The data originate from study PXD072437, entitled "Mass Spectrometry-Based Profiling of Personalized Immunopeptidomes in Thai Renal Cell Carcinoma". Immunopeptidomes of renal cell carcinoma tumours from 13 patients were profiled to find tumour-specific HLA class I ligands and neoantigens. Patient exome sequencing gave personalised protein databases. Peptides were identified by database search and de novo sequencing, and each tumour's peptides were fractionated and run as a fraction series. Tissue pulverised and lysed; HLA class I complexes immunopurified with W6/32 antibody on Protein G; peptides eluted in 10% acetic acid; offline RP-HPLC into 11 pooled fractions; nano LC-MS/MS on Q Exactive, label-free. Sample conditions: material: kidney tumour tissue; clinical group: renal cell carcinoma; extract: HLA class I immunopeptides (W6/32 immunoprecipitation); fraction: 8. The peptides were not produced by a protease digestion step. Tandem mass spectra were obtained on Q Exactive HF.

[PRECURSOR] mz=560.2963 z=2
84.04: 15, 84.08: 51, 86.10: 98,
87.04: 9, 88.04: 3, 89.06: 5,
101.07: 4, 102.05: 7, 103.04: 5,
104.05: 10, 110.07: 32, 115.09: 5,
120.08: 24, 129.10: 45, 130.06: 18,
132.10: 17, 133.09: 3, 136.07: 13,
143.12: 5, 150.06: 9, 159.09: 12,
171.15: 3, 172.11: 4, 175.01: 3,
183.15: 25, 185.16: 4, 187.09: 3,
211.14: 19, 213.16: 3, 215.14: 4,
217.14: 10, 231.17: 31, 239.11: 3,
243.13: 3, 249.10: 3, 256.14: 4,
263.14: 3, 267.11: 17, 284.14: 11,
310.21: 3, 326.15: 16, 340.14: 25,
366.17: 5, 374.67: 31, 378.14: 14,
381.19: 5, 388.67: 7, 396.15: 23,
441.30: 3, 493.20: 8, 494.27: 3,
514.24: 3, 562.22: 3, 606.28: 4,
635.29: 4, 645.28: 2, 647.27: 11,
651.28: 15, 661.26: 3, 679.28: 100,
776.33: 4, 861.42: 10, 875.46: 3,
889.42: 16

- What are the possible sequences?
  HEEPWPIVL (99%)

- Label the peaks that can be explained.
  b_5 (679.28) | imm L/I (86.10) | imm H (110.07) | y_2 (231.17) | int PI-CO (183.15) | b_5(2+) (340.14) | b_3 (396.15) | int PI (211.14) | y_1 (132.10) | b_2 (267.11) | b_7 (889.42) | a_5 (651.28) | imm E-H2O (84.04) | b_3-H2O (378.14) | imm W (159.09) | int PW (284.14) | a_7 (861.42) | b_4 (493.20) | imm E (102.05) | b_6(2+) (388.67) | int PWP (381.19) | b_6 (776.33) | int PW-CO (256.14) | b_5-H2O (661.26) | y_2-H2O (213.16) | int PIV (310.21) | a_2 (239.11) | int PWPI (494.27) | b_2-H2O (249.10) | y_4 (441.30)

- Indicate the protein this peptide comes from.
  Rho guanine nucleotide exchange factor 16 (ARHGEF16, Q5VV41), residues 65 to 73.

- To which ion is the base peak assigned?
  The ion b_5 accounts for m/z 679.28: the first 5 residues (HEEPW), charge 1+.